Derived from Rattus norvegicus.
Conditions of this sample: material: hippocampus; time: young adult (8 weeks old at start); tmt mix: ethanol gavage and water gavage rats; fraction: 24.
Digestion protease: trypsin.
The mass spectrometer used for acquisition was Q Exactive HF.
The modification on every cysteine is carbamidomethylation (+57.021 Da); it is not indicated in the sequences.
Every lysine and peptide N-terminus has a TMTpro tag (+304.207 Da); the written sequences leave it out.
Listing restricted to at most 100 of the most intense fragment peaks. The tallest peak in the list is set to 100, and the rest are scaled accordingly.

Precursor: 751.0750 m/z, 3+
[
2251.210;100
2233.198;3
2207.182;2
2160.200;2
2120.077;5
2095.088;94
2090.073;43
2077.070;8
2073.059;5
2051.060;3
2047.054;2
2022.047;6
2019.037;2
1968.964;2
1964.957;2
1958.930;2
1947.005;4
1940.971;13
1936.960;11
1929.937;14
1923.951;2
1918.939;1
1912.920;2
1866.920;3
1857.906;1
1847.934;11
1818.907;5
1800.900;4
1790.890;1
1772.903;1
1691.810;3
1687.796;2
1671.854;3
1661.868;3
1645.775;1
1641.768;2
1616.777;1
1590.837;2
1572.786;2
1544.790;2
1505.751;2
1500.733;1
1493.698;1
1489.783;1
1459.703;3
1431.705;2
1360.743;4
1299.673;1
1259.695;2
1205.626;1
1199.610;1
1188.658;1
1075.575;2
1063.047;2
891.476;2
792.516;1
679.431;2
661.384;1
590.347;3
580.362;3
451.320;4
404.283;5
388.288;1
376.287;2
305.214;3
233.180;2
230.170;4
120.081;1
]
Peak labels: no assignments
Interpretation: no confident match